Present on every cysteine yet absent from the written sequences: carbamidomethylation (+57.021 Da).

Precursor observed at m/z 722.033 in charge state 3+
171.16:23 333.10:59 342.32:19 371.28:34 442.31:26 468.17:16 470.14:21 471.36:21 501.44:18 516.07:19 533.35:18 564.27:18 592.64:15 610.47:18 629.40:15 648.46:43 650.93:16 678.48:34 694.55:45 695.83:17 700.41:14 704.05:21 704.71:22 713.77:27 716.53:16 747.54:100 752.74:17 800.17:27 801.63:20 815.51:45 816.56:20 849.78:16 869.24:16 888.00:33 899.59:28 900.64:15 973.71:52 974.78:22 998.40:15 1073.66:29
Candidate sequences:
  AVEESRGAVSTGSSVVDSLGTR: 0.90
Modified residues: none
Formula: C87H150N28O36
Matched intensity: 30%
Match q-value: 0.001
Observed mass: 2163.077 Da
Ion assignments:
171.16:23(b2) 333.10:59(y3) 342.32:19(?) 371.28:34(?) 442.31:26(?) 468.17:16(?) 470.14:21(?) 471.36:21(?) 501.44:18(?) 516.07:19(?) 533.35:18(y5) 564.27:18(?) 592.64:15(?) 610.47:18(?) 629.40:15(?) 648.46:43(y6) 650.93:16(b14-H2O²⁺) 678.48:34(?) 694.55:45(?) 695.83:17(?) 700.41:14(b15-H2O²⁺) 704.05:21(?) 704.71:22(?) 713.77:27(?) 716.53:16(?) 747.54:100(y7) 752.74:17(?) 800.17:27(?) 801.63:20(?) 815.51:45(?) 816.56:20(?) 849.78:16(?) 869.24:16(?) 888.00:33(?) 899.59:28(b9) 900.64:15(b9 isotope) 973.71:52(?) 974.78:22(?) 998.40:15(?) 1073.66:29(?)

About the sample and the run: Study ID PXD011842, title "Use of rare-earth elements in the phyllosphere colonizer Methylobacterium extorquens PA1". Organism(s): Methylorubrum extorquens PA1. Proteins were proteolysed with trypsin. Fragmentation by HCD; spectra measured on Orbitrap Fusion. Expect fragment mass errors of up to 0.5 m/z.